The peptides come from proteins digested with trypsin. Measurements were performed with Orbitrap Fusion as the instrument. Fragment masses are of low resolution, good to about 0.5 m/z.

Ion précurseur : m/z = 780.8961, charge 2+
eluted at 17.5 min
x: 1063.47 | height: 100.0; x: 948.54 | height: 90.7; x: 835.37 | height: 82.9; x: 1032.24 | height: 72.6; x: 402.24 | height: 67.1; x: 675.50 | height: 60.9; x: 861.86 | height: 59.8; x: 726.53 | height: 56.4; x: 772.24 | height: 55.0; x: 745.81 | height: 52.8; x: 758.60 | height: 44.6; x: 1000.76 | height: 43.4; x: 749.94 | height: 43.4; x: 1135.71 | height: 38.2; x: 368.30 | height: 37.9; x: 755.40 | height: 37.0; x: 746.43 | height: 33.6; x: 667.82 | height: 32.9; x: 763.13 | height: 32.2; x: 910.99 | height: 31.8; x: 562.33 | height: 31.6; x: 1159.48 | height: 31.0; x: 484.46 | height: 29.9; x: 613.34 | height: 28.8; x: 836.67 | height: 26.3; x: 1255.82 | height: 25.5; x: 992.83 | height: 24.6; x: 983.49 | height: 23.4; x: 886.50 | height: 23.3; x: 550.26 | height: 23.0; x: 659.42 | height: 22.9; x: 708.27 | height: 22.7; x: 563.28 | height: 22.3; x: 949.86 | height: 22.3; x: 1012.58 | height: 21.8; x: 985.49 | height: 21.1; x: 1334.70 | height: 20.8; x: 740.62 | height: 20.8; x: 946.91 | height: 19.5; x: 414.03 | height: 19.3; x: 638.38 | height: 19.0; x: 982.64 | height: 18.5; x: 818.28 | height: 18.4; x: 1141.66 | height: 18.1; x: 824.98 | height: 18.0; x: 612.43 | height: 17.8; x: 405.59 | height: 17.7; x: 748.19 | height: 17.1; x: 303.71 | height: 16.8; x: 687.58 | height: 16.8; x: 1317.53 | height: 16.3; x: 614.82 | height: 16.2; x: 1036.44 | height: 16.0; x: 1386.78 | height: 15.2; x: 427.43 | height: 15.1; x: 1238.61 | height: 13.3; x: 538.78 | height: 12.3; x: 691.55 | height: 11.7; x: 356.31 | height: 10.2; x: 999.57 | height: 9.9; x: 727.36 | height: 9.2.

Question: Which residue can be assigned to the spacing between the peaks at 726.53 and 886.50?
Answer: The separation is 159.97, consistent with cysteine (C) with carbamidomethylation at residue mass 160.03.

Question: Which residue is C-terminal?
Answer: Arginine (R)

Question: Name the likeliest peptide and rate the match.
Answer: {"ILEAADLC(cam)IC(cam)VGAR": "very high"}

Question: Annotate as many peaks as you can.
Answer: b3 (356.31), y4 (402.24), y5 (562.33), b6 (613.34), y12 2+ (667.82), y6 (675.50), b7 (726.53), b7 13C (727.36), prec-H2O 2+ (772.24), y7 (835.37), b8 (886.50), y8 (948.54), b9 (999.57), y9 (1063.47), b10 (1159.48), y12 (1334.70), b13 (1386.78)